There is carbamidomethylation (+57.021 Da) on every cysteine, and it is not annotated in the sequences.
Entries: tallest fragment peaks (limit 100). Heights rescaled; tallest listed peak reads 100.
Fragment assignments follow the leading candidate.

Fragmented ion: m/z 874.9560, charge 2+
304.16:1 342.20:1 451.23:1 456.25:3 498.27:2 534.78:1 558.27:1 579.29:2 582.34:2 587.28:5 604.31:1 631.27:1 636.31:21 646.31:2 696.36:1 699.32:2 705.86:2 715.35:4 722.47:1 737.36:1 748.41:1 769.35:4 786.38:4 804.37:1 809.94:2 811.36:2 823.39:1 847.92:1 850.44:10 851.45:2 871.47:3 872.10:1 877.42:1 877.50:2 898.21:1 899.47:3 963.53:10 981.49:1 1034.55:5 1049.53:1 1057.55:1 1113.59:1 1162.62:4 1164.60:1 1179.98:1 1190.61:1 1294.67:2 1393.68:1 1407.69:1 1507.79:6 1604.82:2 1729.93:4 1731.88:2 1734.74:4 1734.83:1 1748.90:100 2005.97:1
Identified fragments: 304.16: y2 | 451.23: y3 | 579.29: y4 | 636.31: y5 | 850.44: y6 | 963.53: y7 | 1034.55: y8 | 1162.62: y9 | 1407.69: y11 | 342.20: b3 | 456.25: b4 | 587.28: b5 | 715.35: b6 | 786.38: b7 | 899.47: b8 | 1113.59: b9 | 769.35: b7-NH3 | 871.47: a8 | 1748.90: p
Suggested sequence: LEVNMQALK[hydroxyisobutyryl]GQFER (0.90)
Mods: hydroxyisobutyrylation on K9; Formula: C76H125N21O24S; Theoretical neutral mass: 1747.8927 Da; Precursor mass error: +2.7 ppm; Cleavages seen: 10 of 13; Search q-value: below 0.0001; Source protein: Myosin-11 (Myh11, O08638); Position in protein: 1565-1578; Precursor neutral mass: 1747.897 Da

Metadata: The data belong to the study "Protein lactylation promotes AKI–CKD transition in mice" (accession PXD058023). organism=Mus musculus. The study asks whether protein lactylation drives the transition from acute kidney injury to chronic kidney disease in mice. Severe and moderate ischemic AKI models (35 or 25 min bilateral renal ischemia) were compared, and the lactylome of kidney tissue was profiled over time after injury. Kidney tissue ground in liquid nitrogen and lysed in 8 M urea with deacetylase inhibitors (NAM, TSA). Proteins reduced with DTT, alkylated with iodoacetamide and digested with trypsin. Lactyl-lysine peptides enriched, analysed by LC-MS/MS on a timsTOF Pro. Experimental condition: material: kidney. Digestion protease: trypsin. For these measurements the instrument was timsTOF Pro. Charge deconvolution was applied to those fragments whose charge was readable.